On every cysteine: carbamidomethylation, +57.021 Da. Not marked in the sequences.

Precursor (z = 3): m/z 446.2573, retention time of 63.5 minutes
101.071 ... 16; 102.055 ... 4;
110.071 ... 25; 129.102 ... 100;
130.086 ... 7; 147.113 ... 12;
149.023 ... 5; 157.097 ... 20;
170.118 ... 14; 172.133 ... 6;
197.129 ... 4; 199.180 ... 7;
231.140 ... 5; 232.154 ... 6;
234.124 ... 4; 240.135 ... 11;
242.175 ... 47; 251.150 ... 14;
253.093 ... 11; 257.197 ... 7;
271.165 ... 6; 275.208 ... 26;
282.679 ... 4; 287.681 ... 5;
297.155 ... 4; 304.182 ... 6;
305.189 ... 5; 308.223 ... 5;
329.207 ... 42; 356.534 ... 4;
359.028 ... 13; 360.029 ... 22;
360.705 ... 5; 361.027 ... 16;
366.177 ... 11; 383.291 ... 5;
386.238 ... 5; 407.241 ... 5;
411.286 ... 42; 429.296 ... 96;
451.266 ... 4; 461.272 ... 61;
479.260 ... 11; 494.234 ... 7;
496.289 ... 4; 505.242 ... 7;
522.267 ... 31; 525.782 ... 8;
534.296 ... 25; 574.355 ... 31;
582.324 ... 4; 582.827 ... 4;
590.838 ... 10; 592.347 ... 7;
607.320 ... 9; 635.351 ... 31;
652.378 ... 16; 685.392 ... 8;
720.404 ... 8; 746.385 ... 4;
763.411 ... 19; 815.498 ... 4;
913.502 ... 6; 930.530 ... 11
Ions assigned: 101.071 [imm(Q)] | 102.055 [imm(E)] | 110.071 [imm(H)] | 129.102 [a1] | 130.086 [y1-NH3] | 147.113 [y1] | 157.097 [b1] | 231.140 [y4 2+] | 251.150 [LH internal] | 253.093 [HD internal] | 257.197 [y2-H2O] | 275.208 [y2] | 287.681 [y5 2+] | 356.534 [y9 3+] | 366.177 [LHD internal] | 386.238 [y3-H2O] | 407.241 [b3] | 461.272 [y4] | 479.260 [LHDL internal] | 494.234 [HDLQ internal] | 522.267 [b4] | 525.782 [y9-NH3 2+] | 534.296 [y9 2+] | 574.355 [y5] | 582.324 [y10-NH3 2+] | 582.827 [y10-NH3 2+ isotope] | 590.838 [y10 2+] | 635.351 [b5] | 685.392 [y6-NH3] | 746.385 [b6-NH3] | 763.411 [b6] | 815.498 [y7] | 913.502 [y8-NH3] | 930.530 [y8]
Possible peptides: {"[+43.0058]-LLHDLQIGEKK": 0.99}
Mods: carbamylation on the N-terminus
Formula: C59H101N17O18
Calculated monoisotopic mass: 1335.7510 Da
Share of listed intensity explained: 56%
Bond coverage: 9 of 10
Protein match: RNA-binding protein 25 (RBM25, P49756)
Residues: 146-156
Organism: Homo sapiens
Measured neutral mass: 1335.750 Da

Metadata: The sample originates from Homo sapiens. Conditions of this sample: strain: U2OS; treatment: hydroxyurea; time: 2 h; extract: His10-SUMO-2 conjugate purification (denaturing). The protease here was trypsin. Fragmentation was carried out by HCD.